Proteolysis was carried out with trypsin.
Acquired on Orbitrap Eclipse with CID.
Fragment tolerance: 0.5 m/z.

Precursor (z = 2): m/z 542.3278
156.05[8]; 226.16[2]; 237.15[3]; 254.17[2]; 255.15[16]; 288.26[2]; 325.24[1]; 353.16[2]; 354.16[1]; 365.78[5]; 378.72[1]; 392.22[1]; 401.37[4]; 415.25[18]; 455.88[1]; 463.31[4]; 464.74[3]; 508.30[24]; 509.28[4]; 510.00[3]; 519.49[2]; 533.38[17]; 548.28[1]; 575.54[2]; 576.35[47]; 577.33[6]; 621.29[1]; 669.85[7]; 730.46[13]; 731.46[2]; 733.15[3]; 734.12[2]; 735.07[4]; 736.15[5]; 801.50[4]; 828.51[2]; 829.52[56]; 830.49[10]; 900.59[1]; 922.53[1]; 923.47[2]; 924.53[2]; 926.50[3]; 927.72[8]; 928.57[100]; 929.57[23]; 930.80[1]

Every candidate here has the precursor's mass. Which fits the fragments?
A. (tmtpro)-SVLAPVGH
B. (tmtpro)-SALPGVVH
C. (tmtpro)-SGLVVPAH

Which one? B, (tmtpro)-SALPGVVH.

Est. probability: 99%
Assigned peaks:
m/z 156.05: y1
m/z 237.15: y2-H2O
m/z 255.15: y2
m/z 392.22: b1
m/z 463.31: b2
m/z 508.30: y5
m/z 509.28: y5 13C
m/z 533.38: precursor-H2O 2+
m/z 576.35: b3
m/z 577.33: b3 13C
m/z 730.46: b5
m/z 731.46: b5 13C
m/z 801.50: a6
m/z 829.52: b6
m/z 830.49: b6 13C
m/z 928.57: b7
m/z 929.57: b7 13C